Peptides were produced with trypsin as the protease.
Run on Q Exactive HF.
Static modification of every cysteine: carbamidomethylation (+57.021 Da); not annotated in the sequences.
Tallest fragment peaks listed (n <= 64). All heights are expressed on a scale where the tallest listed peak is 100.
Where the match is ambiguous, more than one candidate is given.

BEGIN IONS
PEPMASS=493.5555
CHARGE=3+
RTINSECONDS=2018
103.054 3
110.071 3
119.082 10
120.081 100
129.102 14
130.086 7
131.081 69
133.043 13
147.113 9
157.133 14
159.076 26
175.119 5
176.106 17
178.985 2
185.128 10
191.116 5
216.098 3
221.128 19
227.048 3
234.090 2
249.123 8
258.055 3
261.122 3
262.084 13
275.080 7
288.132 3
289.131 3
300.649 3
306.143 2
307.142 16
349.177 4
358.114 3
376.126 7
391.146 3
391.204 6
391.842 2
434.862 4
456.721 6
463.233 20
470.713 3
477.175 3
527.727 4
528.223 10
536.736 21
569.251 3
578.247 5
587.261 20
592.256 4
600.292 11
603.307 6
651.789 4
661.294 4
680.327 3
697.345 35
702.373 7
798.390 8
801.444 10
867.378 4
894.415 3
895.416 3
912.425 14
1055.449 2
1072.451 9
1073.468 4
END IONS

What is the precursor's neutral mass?
It comes to 1477.645 Da, via (m/z − 1.00728) × 3.

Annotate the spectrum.
mz,ion
147.113,y1
307.142,y2
463.233,y4
600.292,y5
300.649,y5^2+
697.345,y6
349.177,y6^2+
798.390,y7
456.721,y8^2+
536.736,y9^2+
587.261,y10^2+
391.842,y10^3+
159.076,b2
306.143,b3
129.102,y1-H2O
130.086,y1-NH3
289.131,y2-H2O
895.416,y8-NH3
527.727,y9-H2O^2+
651.789,y11-H2O^2+
288.132,b3-H2O
528.223,b10-H2O^2+
578.247,b11-NH3^2+
131.081,a2
216.098,internal NT
221.128,internal FT-CO
234.090,internal TC-CO
249.123,internal FT
262.084,internal TC
275.080,internal CN
376.126,internal TCN
477.175,internal TCNT
110.071,Imm-H
120.081,Imm-F
133.043,Imm-C(cam)

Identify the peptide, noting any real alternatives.
SAFTCNTPHGVCK (99%)